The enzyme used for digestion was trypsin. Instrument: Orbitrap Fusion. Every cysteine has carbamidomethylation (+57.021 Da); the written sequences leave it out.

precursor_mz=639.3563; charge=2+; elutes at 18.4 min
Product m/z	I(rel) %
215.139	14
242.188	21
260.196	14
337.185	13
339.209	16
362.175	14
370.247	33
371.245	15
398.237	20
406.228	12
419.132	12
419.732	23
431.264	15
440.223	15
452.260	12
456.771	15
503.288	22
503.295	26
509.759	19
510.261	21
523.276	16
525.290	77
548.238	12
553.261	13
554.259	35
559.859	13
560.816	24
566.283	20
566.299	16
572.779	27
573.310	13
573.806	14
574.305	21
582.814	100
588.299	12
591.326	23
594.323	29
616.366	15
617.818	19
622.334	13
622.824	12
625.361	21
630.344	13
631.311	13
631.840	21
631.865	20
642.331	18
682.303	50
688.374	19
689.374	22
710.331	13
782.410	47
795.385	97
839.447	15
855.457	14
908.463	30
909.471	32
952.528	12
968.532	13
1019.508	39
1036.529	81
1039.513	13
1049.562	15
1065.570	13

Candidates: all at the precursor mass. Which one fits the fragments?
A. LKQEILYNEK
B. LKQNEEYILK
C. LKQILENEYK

C, that is, LKQILENEYK.

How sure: 0.99
Explained peaks:
- 553.26: y4
- 682.30: y5
- 795.39: y6
- 908.46: y7
- 1036.53: y8
- 582.81: y9^2
- 242.19: b2
- 370.25: b3
- 968.53: b8
- 566.30: b9^2
- 1019.51: y8-NH3
- 509.76: y8-H2O^2
- 510.26: y8-NH3^2
- 573.81: y9-H2O^2
- 574.31: y9-NH3^2
- 630.34: p-H2O^2
- 909.47: y7 13C